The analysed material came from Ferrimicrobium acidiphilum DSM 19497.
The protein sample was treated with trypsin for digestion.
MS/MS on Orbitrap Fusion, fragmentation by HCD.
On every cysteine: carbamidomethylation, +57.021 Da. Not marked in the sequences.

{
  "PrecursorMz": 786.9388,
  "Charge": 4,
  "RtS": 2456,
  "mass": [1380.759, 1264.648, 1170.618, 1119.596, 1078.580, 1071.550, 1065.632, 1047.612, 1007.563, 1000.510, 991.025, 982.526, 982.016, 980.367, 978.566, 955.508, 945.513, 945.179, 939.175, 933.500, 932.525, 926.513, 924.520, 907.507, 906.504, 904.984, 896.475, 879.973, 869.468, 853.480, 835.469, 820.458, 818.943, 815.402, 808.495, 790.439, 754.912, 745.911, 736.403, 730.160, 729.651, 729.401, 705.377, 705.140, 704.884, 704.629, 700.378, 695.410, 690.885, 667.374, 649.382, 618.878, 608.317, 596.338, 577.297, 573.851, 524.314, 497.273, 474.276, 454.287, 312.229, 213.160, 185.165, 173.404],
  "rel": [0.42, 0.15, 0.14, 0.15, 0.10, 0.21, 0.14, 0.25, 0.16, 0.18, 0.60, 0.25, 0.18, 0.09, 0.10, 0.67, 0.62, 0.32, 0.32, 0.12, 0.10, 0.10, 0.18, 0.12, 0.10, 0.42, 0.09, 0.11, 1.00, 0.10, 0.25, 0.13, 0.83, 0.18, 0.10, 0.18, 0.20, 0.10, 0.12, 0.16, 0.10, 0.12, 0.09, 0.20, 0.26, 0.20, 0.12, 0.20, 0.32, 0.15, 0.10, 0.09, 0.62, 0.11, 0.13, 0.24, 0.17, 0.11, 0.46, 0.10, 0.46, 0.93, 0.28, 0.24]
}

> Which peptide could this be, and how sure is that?
LVVPGTGALVASVATATGAQPIVAGKPEDPMVK, probability 0.99

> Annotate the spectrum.
y4 (474.276), y7 (815.402), y9 (1000.510), y10 (1071.550), y11 (1170.618), y13 (1380.759), y13++ (690.885), y14++ (754.912), y15++ (790.439), y16++ (818.943), y17++ (869.468), y18++ (904.984), y19++ (955.508), y20++ (991.025), y23++ (1119.596), y30+++ (945.179), b2 (213.160), b3 (312.229), b8 (695.410), b9 (808.495), b12 (1065.632), y11-NH3++ (577.297), y14-H2O++ (745.911), y18-NH3++ (896.475), y20-H2O++ (982.016), b12-H2O (1047.612), a2 (185.165), int PGTGAL (497.273), y30+++ M+1 (945.513)

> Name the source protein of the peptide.
Putative hydrolase YutF (yutF, A0A0D8FXI2), residues 156 to 188.